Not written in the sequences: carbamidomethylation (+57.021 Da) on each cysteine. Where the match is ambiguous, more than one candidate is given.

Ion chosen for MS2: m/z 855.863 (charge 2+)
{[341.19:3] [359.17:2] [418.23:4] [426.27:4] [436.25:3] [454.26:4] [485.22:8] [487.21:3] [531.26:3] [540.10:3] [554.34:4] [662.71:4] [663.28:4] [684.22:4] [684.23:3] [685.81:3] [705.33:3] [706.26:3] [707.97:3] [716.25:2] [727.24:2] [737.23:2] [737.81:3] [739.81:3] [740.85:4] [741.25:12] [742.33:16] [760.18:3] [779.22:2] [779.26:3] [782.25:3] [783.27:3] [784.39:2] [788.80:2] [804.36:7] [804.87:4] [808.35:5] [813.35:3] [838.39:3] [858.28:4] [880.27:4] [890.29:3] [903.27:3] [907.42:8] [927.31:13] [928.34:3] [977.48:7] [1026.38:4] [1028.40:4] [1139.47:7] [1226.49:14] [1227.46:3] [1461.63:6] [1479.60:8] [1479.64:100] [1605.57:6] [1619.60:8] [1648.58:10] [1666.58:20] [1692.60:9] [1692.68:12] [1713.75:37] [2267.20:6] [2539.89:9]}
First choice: CAPGVSLVADGCGCCK
Posterior probability: 99%
Elemental formula: C66H111N21O24S4
Share of listed intensity explained: 39%
Bonds covered: 8 of 15
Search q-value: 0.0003
Precursor neutral mass: 1709.711 Da
Residues whose order the peaks leave open: C1-A2, P3-G4, A9-D10, C12-K16
Assignments:
454.26,internal-PGVSL
485.22,b5
663.28,y12(2+)
684.23,y5
741.25,y6
784.39,b8
927.31,y8
1026.38,y9
1139.47,y10
1226.49,y11
1461.63,y14-H2O
1479.64,y14

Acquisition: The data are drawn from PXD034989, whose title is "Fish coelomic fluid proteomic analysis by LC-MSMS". Protein digestion was performed with trypsin. What were the spectra measured on? timsTOF Pro.